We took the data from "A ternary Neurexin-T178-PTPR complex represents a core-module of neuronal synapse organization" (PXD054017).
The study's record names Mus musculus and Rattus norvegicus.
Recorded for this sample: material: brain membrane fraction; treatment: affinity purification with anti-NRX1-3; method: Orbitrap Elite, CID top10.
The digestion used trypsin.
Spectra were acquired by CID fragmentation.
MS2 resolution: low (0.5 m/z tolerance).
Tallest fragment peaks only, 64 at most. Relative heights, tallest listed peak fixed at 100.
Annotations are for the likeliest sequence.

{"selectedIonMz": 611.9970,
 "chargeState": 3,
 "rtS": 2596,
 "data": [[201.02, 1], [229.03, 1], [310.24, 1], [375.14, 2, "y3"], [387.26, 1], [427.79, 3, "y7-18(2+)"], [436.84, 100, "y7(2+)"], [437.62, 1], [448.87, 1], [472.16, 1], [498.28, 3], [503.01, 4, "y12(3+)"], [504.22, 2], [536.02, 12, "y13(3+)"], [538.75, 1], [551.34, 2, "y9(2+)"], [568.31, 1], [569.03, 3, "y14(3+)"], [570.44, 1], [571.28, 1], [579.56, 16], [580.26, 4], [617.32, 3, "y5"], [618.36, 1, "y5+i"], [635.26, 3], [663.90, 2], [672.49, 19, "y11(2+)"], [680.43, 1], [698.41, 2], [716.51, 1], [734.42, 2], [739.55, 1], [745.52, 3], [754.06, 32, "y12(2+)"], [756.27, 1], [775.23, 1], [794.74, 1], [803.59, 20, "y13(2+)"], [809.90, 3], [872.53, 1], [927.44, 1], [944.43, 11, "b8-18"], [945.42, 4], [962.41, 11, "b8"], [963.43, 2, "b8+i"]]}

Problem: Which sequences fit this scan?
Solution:
  EVVYKNNDVRLELSR (prob. 0.99)

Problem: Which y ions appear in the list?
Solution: y3, y5, y7, y9, y11, y12, y13 and y14.

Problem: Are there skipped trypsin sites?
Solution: The sequence shows 2: after K5 and R10.

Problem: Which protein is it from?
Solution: Neurexin-1 (Nrxn1, Q9CS84, Mus musculus), residues 447 to 461; the same sequence is also encoded elsewhere (other genes: 2).

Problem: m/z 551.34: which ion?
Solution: For m/z 551.34, the assignment is y9(2+): the last 9 residues (NDVRLELSR), charge 2+.